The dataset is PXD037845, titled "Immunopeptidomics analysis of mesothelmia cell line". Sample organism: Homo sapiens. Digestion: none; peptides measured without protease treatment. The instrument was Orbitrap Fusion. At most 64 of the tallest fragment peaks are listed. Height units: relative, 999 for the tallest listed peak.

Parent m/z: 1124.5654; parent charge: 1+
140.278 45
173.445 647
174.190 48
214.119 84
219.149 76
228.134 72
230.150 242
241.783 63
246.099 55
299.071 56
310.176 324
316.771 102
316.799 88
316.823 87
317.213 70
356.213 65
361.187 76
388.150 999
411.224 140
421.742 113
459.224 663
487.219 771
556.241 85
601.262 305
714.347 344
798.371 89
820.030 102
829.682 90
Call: [-17.0265]-QEFVNITKY, 99%
Calculated monoisotopic mass: 1123.5550 Da
Share of listed intensity explained: 70%
Cleavages seen: 5 of 8
Measured neutral mass: 1123.558 Da
Residues whose order the peaks leave open: Q1-F3, K8-Y9
Matched peaks: 388.150 -> b_3, 487.219 -> b_4, 459.224 -> a_4, 714.347 -> b_6, 310.176 -> y_2, 601.262 -> b_5, 230.150 -> internal-TK, 411.224 -> y_3, 798.371 -> b_7-NH3, 214.119 -> internal-VN, 361.187 -> internal-FVN, 228.134 -> internal-NI